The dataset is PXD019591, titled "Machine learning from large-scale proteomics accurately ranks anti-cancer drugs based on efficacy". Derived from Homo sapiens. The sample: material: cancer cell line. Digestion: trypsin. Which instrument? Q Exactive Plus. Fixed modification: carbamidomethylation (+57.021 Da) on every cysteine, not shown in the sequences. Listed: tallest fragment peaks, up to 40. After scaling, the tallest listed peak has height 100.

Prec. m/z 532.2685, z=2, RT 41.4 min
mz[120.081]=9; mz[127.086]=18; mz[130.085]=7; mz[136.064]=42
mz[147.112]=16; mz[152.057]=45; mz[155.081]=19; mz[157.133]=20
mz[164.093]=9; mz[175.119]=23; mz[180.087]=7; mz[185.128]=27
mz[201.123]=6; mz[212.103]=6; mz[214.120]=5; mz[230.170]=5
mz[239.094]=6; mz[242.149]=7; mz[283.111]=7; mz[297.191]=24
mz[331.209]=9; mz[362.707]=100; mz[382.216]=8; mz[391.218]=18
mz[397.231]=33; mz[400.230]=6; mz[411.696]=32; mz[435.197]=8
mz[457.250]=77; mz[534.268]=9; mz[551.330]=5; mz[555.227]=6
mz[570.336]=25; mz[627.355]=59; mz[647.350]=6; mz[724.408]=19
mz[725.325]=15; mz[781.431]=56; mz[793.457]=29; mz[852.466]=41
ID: IAGPGLGS[Phospho]GVR
Confidence in the match: high, 99%
Elemental formula: C42H75N14O16P
Calculated mass: 1062.5223 Da
Error: +0.1 ppm
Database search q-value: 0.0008
Organism: Homo sapiens
Precursor neutral mass: 1062.522 Da
Residues the ladder does not order: I1-A2, G5-L6, G7-S8, G9-V10
Ions assigned: 175.119 y1+ | 331.209 y3+ | 555.227 y5+ | 725.325 y7+ | 411.696 y8++ | 185.128 b2+ | 242.149 b3+ | 400.230 y4-H3PO4+ | 457.250 y5-H3PO4+ | 570.336 y6-H3PO4+ | 627.355 y7-H3PO4+ | 724.408 y8-H3PO4+ | 362.707 y8-H3PO4++ | 781.431 y9-H3PO4+ | 391.218 y9-H3PO4++ | 852.466 y10-H3PO4+ | 157.133 a2+ | 127.086 int GP-CO | 155.081 int GP | 212.103 int GPG